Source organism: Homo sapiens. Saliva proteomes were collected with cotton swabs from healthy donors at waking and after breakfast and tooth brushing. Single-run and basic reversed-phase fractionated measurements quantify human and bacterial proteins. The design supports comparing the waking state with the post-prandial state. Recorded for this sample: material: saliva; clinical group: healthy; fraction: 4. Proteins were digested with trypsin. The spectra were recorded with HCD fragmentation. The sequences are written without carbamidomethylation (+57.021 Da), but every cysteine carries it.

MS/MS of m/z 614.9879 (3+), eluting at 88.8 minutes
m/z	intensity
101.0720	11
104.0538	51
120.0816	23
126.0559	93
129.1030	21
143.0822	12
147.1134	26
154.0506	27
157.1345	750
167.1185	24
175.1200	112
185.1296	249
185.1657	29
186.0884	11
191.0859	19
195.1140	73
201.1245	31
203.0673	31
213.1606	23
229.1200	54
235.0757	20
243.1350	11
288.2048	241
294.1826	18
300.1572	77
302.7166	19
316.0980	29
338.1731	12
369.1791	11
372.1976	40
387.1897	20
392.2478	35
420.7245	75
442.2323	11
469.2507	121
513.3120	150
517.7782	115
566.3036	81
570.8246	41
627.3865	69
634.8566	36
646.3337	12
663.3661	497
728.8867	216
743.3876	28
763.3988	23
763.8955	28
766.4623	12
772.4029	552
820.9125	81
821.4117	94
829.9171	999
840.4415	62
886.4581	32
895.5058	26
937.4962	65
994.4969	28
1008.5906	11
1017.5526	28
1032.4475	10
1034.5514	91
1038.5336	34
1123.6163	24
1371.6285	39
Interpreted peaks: 175.1200 (y1 +R) | 288.2048 (y2 +L) | 627.3865 (y5 +PLE) | 392.2478 (y6^2 +R) | 513.3120 (y8^2 +LE) | 570.8246 (y9^2 +D) | 634.8566 (y10^2 +Q) | 663.3661 (y11^2 +G) | 728.8867 (y12^2 +M) | 772.4029 (y13^2 +S) | 829.9171 (y14^2 +N[Deamidated]) | 886.4581 (y15^2 +L) | 185.1296 (b2 +AL) | 300.1572 (b3 +N[Deamidated]) | 387.1897 (b4 +S) | 766.4623 (y6-NH3) | 895.5058 (y7-NH3) | 1008.5906 (y8-NH3) | 1123.6163 (y9-NH3) | 763.3988 (y13-H2O^2) | 763.8955 (y13-NH3^2) | 820.9125 (y14-H2O^2) | 167.1185 (b2-H2O) | 369.1791 (b4-H2O) | 157.1345 (a2) | 186.0884 (GQ internal) | 201.1245 (LN[Deamidated]-CO internal) | 203.0673 (N[Deamidated]S internal) | 229.1200 (LN[Deamidated] internal) | 243.1350 (LE internal) | 101.0720 (imm Q) | 104.0538 (imm M) | 821.4117 (y14-H2O^2 M+1)
Candidates, best first:
1) ALN[Deamidated]SMGQDLERPLELR, secure
Modified residues: deamidation on N3
Chemical formula: C77H131N23O27S
Intensity explained: 78%
Protein match: Desmoglein-1 (DSG1, Q02413)
Position in protein: 129-144
Measured neutral mass: 1841.942 Da